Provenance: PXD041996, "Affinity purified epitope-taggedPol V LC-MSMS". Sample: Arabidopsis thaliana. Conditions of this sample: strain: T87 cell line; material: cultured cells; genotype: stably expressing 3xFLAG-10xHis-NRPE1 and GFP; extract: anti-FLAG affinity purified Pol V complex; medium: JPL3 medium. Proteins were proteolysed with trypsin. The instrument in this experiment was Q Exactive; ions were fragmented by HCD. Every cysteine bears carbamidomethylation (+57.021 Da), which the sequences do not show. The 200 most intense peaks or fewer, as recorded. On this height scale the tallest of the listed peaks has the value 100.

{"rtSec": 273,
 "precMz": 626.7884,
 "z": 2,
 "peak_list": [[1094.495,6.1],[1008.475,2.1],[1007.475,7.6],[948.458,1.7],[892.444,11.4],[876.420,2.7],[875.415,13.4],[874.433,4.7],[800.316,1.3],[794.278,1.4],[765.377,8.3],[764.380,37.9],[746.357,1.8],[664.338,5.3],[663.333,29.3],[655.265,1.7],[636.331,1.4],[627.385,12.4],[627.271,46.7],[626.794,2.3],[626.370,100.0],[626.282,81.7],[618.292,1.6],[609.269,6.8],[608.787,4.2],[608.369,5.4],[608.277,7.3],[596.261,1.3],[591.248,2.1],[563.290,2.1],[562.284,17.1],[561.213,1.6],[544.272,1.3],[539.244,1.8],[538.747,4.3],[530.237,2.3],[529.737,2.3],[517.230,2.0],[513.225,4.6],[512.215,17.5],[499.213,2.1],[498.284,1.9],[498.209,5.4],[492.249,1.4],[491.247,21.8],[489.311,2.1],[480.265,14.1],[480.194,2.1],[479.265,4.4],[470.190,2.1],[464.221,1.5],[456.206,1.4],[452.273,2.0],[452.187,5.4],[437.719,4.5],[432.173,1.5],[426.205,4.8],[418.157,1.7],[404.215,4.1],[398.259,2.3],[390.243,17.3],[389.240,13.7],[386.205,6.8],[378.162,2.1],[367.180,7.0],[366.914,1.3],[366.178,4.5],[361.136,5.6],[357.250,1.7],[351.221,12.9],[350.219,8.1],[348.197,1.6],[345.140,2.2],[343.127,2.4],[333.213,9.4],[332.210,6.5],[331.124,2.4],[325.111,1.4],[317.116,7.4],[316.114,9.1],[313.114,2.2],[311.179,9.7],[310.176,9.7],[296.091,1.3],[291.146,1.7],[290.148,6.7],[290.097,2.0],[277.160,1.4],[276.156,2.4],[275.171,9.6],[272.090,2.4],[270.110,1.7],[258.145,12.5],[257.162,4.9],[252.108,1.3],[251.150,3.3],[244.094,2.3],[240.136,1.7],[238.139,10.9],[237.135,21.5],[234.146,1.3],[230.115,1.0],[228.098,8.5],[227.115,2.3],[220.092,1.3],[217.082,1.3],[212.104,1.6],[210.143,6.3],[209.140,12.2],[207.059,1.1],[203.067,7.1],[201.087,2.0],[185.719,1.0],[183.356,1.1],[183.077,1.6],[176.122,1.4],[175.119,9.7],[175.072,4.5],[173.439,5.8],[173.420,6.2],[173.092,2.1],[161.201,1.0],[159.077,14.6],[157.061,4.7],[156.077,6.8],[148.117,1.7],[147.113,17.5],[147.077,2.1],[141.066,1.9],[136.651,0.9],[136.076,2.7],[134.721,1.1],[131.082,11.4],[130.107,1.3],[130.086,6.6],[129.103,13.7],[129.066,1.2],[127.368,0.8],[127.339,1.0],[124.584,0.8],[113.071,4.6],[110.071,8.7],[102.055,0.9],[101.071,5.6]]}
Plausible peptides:
1. ASSDQTTASEQK: 99%
Precursor mass error: +3.5 ppm | Matched intensity: 36% | Bonds covered: 10 of 11
Explained peaks: {"101.071": "imm. Q", "102.055": "imm. E", "129.103": "y1-H2O", "130.086": "y1-NH3", "130.107": "y1-H2O M+1", "131.082": "a2", "141.066": "b2-H2O", "147.077": "SS-CO internal", "147.113": "y1", "148.117": "y1 M+1", "157.061": "SS-H2O internal", "159.077": "b2", "173.092": "TA internal", "175.072": "SS internal", "203.067": "SD internal", "212.104": "QT-H2O internal", "217.082": "SE internal", "228.098": "b3-H2O", "230.115": "QT internal", "244.094": "DQ internal", "257.162": "y2-H2O", "258.145": "y2-NH3", "272.090": "SSD-H2O internal", "275.171": "y2", "290.097": "SSD internal", "313.114": "SDQ-H2O internal", "331.124": "SDQ internal", "343.127": "b4-H2O", "345.140": "DQT internal", "361.136": "b4", "386.205": "y3-H2O", "404.215": "y3", "418.157": "SSDQ internal", "432.173": "SDQT internal", "437.719": "y8-H2O++", "491.247": "y4", "492.249": "y4 M+1", "538.747": "y10-H2O++", "539.244": "y10-H2O++ M+1", "544.272": "y5-H2O", "562.284": "y5", "563.290": "y5 M+1", "663.333": "y6", "664.338": "y6 M+1", "764.380": "y7", "765.377": "y7 M+1", "874.433": "y8-H2O", "875.415": "y8-NH3", "876.420": "y8-NH3 M+1", "892.444": "y8", "1007.475": "y9", "1008.475": "y9 M+1", "1094.495": "y10"}